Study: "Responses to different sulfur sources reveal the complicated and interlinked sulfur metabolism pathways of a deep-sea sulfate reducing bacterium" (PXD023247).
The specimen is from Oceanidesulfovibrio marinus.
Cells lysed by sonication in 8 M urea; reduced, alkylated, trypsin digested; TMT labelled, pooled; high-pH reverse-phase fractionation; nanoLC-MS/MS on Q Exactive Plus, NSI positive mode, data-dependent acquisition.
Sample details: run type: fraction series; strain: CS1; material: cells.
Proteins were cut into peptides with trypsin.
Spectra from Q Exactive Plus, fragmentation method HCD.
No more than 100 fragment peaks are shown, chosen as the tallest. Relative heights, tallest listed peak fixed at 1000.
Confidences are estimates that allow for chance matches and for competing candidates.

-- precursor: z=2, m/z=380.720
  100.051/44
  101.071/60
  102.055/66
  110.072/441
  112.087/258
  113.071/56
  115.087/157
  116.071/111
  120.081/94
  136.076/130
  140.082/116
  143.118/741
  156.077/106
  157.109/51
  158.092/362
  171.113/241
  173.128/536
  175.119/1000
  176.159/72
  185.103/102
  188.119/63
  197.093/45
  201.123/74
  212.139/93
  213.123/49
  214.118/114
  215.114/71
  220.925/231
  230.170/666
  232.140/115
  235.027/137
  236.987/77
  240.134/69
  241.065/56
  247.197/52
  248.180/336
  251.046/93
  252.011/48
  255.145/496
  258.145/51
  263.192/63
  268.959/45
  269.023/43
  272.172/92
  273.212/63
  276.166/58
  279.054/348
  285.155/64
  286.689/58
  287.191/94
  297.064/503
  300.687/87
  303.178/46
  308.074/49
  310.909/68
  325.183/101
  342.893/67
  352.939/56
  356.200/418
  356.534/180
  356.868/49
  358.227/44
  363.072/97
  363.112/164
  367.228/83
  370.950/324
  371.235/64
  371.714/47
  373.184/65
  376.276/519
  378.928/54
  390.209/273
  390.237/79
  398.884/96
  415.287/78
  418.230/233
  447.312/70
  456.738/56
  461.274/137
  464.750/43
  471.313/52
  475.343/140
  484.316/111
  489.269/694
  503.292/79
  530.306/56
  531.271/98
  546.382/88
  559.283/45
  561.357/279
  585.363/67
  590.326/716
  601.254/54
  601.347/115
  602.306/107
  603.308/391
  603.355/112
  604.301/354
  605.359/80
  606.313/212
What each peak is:
y1 175.119
a2 143.118
y6 590.326
y1-NH3 158.092
y4 390.209
R-NH3 immonium 112.087
b2 171.113
y5 503.292
b3-H2O 240.134
y4-NH3 373.184
b3 258.145
y1-H2O 157.109
precursor-H2O++ 371.714
y3 303.178
Rank 1: AVSLSGAR
Confidence: 98%
PTMs: none
Explained intensity: 24%
Backbone bonds with an ion: 5 of 7
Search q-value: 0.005
Protein match: D-alanine--D-alanine ligase (ddl, A0A6P1ZBZ4)
Position in protein: 15-22
Taxon: Oceanidesulfovibrio marinus
Observed mass: 759.425 Da